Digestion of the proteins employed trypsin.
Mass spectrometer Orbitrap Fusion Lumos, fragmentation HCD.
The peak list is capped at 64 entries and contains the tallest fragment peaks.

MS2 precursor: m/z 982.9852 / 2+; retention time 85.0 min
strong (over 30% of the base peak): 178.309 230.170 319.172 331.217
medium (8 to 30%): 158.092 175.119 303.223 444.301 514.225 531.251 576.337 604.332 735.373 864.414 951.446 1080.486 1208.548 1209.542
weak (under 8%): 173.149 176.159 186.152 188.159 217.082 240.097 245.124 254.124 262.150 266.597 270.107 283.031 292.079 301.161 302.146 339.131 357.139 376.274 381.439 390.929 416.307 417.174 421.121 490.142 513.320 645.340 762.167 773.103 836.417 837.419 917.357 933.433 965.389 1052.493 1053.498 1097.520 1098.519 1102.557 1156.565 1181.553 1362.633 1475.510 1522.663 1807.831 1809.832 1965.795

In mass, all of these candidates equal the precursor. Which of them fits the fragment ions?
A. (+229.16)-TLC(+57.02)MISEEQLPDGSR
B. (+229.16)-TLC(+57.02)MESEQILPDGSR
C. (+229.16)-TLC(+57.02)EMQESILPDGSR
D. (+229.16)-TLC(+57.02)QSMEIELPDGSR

Option B.

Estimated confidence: 99%
Peaks accounted for: y1 +R 175.119, y2 +S 262.150, y3 +G 319.172, y5 +PD 531.251, b1 +(+229.16)-T 331.217, b2 +L 444.301, b3 +C(+57.02) 604.332, b4 +M 735.373, b5 +E 864.414, b6 +S 951.446, b7 +E 1080.486, b8 +Q 1208.548, y1-NH3 158.092, y2-NH3 245.124, y3-H2O 301.161, y3-NH3 302.146, y4-NH3 417.174, y5-NH3 514.225, b6-H2O 933.433, a1 303.223, a2 416.307, a3 576.337, a5 836.417, a7 1052.493, internal ES 217.082, internal PDG 270.107, internal C(+57.02)M 292.079, internal PDGS 357.139, internal C(+57.02)ME 421.121, tag ion 230.170, a7 M+1 1053.498